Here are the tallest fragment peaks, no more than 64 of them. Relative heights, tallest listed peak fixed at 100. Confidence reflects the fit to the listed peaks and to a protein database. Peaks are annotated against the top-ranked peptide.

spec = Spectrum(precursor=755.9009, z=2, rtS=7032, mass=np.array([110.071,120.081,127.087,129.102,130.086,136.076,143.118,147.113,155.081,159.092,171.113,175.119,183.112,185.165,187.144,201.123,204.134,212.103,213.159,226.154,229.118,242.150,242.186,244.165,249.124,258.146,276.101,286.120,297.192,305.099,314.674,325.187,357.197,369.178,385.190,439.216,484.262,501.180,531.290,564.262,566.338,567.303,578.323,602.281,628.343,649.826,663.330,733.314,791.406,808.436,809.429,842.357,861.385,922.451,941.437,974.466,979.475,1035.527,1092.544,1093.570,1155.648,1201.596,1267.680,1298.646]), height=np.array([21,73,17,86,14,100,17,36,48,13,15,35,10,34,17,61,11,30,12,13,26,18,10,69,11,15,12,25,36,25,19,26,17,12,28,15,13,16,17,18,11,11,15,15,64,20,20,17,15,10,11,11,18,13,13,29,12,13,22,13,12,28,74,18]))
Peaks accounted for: y1-18 at 129.102; y1-17 at 130.086; imm. Y at 136.076; y1 at 147.113; a2 at 185.165; internal PGG at 212.103; b2 at 213.159; y2-18 at 258.146; internal LPGG at 325.187; y3 at 439.216; y4 at 602.281; y11^2+ at 649.826; y5 at 733.314; y6 at 861.385; y7 at 974.466; y10 at 1201.596; y11 at 1298.646
Possible identities:
- VLPGGILQMYYEK 0.99
Theoretical neutral mass: 1509.7901 Da | Precursor error: -1.9 ppm | Cleavages seen: 8 of 12 | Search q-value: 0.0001 | Source protein: Stonin-1 (Ston1, Q8CDJ8) | Position in protein: 295-307 | Precursor neutral mass: 1509.787 Da | Order taken from the database: V1-L2, G4-I6, Y11-E12

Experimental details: Sample source (organism): Mus musculus. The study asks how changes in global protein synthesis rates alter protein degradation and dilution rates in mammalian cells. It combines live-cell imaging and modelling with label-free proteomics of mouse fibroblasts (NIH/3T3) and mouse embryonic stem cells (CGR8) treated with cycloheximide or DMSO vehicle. Peptides were generated by digestion with trypsin. MS instrument: Orbitrap Exploris 480 | fragmentation: HCD.